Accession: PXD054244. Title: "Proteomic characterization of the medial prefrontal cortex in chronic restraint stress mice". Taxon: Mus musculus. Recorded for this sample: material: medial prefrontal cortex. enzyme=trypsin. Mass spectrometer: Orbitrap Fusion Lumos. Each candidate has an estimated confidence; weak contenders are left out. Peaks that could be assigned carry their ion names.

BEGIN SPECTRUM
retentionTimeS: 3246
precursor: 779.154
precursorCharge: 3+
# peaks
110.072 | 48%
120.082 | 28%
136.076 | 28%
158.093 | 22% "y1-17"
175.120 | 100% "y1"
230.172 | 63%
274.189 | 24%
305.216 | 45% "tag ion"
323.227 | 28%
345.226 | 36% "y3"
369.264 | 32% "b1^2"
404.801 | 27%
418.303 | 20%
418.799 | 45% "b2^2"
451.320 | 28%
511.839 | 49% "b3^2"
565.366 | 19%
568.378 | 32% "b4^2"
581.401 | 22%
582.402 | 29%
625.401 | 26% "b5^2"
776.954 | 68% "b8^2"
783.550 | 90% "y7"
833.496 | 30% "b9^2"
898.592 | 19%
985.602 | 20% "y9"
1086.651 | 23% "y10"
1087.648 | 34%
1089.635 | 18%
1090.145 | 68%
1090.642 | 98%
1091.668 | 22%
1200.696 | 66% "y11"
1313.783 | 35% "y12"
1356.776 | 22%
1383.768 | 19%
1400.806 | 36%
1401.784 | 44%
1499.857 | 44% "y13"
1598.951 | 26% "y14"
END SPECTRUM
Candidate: [TMTpro]-K[TMTpro]VWINTSDIILVGLR
Confidence in the match: confident
Modifications: a TMTpro tag on the N-terminus and a TMTpro tag on K1
Formula: C96[13C]14H185N23[15N]4O27
Calculated mass: 2334.4284 Da
Matched intensity: 52%
Bond coverage: 10 of 14
Residues the ladder does not order: S7-D8, I10-V12, G13-L14